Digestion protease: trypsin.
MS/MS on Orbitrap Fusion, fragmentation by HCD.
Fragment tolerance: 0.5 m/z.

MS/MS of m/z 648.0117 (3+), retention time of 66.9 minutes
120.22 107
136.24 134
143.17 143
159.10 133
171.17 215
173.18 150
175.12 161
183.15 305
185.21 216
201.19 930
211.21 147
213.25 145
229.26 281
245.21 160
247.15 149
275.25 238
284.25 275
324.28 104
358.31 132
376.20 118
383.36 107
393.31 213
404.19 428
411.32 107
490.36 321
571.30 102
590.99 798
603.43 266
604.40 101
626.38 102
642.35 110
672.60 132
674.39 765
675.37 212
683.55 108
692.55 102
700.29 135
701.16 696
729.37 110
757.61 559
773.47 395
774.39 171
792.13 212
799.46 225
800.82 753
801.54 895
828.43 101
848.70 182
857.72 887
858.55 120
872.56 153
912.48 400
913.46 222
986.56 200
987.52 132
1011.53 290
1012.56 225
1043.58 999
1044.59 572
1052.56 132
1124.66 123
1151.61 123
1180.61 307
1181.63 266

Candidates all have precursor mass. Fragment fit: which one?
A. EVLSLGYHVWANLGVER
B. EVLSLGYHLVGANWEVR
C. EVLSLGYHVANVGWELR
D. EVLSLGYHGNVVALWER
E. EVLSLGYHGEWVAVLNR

D, EVLSLGYHGNVVALWER.

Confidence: 99%
Peak assignments: 136.24 immonium Y; 159.10 immonium W; 175.12 y1; 201.19 a2; 211.21 b2-H2O; 229.26 b2; 324.28 b3-H2O; 411.32 b4-H2O; 490.36 y3; 590.99 y10++; 603.43 y4; 604.40 y4 13C; 642.35 precursor-H2O+++; 672.60 y11++; 674.39 y5; 675.37 y5 13C; 701.16 y12++; 757.61 y13++; 773.47 y6; 774.39 y6 13C; 792.13 y14-H2O++; 800.82 y14++; 857.72 y15++; 872.56 y7; 986.56 y8; 987.52 y8 13C; 1043.58 y9; 1044.59 y9 13C; 1052.56 b10-H2O; 1151.61 b11-H2O; 1180.61 y10; 1181.63 y10 13C